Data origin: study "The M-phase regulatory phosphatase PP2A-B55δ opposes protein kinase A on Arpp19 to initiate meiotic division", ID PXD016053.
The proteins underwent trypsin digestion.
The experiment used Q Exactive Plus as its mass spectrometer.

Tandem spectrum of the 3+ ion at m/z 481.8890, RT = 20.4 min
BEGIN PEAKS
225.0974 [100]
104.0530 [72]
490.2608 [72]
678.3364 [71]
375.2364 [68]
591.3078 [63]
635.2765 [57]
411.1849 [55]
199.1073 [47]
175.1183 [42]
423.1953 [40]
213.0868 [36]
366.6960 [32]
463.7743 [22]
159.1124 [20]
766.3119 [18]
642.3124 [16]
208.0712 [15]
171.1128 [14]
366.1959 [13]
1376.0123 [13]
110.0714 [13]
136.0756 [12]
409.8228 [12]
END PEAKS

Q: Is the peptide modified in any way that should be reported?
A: The answer is no.

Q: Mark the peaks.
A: 104.0530 [imm(M)] | 110.0714 [imm(H)] | 171.1128 [internal-PT-CO] | 175.1183 [y1] | 199.1073 [internal-PT] | 213.0868 [internal-PD] | 225.0974 [b2] | 375.2364 [y3] | 411.1849 [internal-PTPD] | 423.1953 [b4] | 490.2608 [y4] | 591.3078 [y5] | 635.2765 [b6] | 678.3364 [y6] | 766.3119 [b7]

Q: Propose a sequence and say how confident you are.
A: SHPTPDMSTDSLR, probability 0.99